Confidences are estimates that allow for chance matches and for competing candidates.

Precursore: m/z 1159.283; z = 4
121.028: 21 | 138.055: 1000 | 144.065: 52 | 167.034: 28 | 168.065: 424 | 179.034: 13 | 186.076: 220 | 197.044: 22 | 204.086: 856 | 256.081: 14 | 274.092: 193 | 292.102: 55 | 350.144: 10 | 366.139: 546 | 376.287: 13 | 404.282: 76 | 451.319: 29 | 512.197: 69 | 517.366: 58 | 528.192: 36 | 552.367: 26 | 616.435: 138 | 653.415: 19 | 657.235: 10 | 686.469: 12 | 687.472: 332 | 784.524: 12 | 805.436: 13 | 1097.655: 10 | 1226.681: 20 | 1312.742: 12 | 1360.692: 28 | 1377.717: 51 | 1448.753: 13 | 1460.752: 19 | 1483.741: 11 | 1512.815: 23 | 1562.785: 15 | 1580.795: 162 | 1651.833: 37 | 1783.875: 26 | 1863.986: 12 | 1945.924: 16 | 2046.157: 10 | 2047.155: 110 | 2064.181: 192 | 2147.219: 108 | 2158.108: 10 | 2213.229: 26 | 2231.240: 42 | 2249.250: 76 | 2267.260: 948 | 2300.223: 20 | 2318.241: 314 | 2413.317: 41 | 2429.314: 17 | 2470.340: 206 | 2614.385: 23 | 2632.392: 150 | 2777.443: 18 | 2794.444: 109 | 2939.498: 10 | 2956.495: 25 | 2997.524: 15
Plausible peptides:
  (tmtpro)-VLVAPPSEEANTTK(tmtpro), glycosylated (about 2570 Da of glycan, composition uncertain) (very likely, 90%)
Assignments:
- 138.055: ox HexNAc fragment
- 2267.260: Y1
- 204.086: ox HexNAc
- 366.139: ox HexHexNAc
- 168.065: ox HexNAc-2H2O
- 687.472: b4
- 186.076: ox HexNAc-H2O
- 2470.340: Y2
- 274.092: ox NeuAc-H2O
- 2064.181: Y0
- 2632.392: Y3
- 616.435: b3
- 2794.444: Y4
- 404.282: b1
- 517.366: b2
- 292.102: ox NeuAc
- 144.065: ox HexNAc fragment
- 1377.717: y10
- 528.192: ox Hex2HexNAc
- 451.319: y1
- 1360.692: y10-NH3
- 552.367: y2
- 2956.495: Y5
- 1512.815: b12
- 653.415: y3
- 1448.753: y11
- 376.287: a1
- 784.524: b5
- 1097.655: b8
- 657.235: ox HexHexNAcNeuAc

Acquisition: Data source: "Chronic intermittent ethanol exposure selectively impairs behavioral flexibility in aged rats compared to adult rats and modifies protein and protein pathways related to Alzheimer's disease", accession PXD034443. This sample is of Rattus norvegicus origin. Experimental condition: material: hippocampus; time: aged (70 weeks old at start); tmt mix: ethanol gavage and water gavage rats; fraction: 23. The proteins were cleaved with trypsin. The mass spectrometer used for acquisition was Q Exactive HF.